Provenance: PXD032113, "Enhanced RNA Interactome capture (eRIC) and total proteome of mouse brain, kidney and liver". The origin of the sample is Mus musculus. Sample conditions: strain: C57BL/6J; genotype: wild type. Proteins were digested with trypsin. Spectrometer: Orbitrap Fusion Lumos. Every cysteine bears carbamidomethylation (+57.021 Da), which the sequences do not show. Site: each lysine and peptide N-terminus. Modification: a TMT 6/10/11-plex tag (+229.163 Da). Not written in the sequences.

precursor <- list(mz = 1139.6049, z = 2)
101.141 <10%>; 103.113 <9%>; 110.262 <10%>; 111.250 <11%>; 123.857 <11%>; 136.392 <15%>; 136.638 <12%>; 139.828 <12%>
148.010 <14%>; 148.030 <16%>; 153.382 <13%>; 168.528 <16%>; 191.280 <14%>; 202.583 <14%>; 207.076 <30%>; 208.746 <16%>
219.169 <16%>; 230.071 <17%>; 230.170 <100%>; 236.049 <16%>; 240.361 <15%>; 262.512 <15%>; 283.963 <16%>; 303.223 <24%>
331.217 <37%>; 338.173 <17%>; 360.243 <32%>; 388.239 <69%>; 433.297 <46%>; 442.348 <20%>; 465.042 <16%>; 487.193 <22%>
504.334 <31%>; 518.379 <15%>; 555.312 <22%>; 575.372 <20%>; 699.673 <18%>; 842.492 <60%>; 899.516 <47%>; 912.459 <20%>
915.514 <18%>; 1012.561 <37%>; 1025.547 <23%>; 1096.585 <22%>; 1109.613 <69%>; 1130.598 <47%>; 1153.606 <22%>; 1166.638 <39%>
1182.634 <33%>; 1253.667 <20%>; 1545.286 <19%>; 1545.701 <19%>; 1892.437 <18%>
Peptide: TGP[+15.9949]P[+15.9949]GPSGIAGP[+15.9949]P[+15.9949]GPP[+15.9949]GAAGK, long shot; or TGPP[+15.9949]GP[+15.9949]SGIAGP[+15.9949]P[+15.9949]GPP[+15.9949]GAAGK, long shot
The site of the modification is ambiguous.
Neutral mass: 2277.195 Da
Peak assignments, taking the likeliest candidate: whole tag at 230.170; b2 at 388.239; y7 at 842.492; y8 at 899.516; precursor-H2O(2+) at 1130.598; y2 at 433.297; y9 at 1012.561; b1 at 331.217; y11 at 1182.634; a2 at 360.243; y3 at 504.334; a1 at 303.223; b9 at 1025.547; b11 at 1153.606; b10 at 1096.585; y12 at 1253.667; b8 at 912.459; y4 at 575.372